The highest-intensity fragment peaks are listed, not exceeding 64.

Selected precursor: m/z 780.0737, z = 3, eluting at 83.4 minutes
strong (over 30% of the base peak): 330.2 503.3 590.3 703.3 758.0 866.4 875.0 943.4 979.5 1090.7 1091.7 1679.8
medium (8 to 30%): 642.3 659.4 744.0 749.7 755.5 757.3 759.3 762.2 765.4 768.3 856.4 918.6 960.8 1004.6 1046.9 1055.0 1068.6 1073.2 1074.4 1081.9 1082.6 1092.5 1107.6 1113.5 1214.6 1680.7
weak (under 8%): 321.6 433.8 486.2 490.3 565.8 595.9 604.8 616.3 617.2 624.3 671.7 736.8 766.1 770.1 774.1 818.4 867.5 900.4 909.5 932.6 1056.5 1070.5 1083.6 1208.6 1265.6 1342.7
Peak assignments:
| m/z | ion |
|---|---|
| 330.2 | y5^2+ |
| 433.8 | b6^2+ |
| 486.2 | y4-17 |
| 490.3 | b7^2+ |
| 503.3 | y4 |
| 565.8 | y10^2+ |
| 590.3 | b4 |
| 595.9 | b9-18^2+ |
| 604.8 | b9^2+ |
| 616.3 | y11^2+ |
| 624.3 | b10-18^2+ |
| 642.3 | y5-17 |
| 659.4 | y5 |
| 703.3 | b5 |
| 736.8 | y13^2+ |
| 757.3 | y6-17 |
| 818.4 | y14^2+ |
| 856.4 | y7-17 |
| 866.4 | b6 |
| 867.5 | b6 isotope |
| 875.0 | y15^2+ |
| 909.5 | b15-18^2+ |
| 918.6 | b15^2+ |
| 932.6 | y16^2+ |
| 943.4 | y8-17 |
| 960.8 | y17^2+ |
| 979.5 | b7 |
| 1004.6 | y18^2+ |
| 1046.9 | b17^2+ |
| 1056.5 | y9-17 |
| 1082.6 | b18^2+ |
| 1107.6 | b8 |
| 1208.6 | b9 |
| 1214.6 | y11-17 |
| 1265.6 | b10 |
| 1342.7 | y12-17 |
| 1679.8 | b14 |
| 1680.7 | b14 isotope |
Proposed peptide: (+229.16)-TSGDLYLQTGLSVDRPC(+57.02)AR
Certainty: almost certain, 99%
Calculated monoisotopic mass: 2337.1950 Da
Matched intensity: 65%
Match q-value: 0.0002
Protein: Tectonin beta-propeller repeat-containing protein 2 (TECPR2, O15040)
Position in protein: 909-927
Stretches of unproven order: L11-D14, P16-C17

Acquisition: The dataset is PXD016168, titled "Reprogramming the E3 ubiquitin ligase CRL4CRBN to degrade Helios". Material from Homo sapiens was analysed. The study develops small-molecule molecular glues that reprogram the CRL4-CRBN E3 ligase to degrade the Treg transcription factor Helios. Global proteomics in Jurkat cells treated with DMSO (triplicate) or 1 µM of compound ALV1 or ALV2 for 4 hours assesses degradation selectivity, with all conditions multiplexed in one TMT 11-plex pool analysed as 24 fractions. Sample details: run type: fraction series; strain: Jurkat; material: cells; health: T-cell acute lymphoblastic leukemia cell line; time: 4 hours; tmt channels: vehicle (DMSO) x3, ALV1 1 µM, ALV2 1 µM; fraction: 1. Peptides were generated by digestion with trypsin. Spectra were recorded on Orbitrap Fusion Lumos using CID fragmentation. Expect fragment mass errors of up to 0.5 m/z.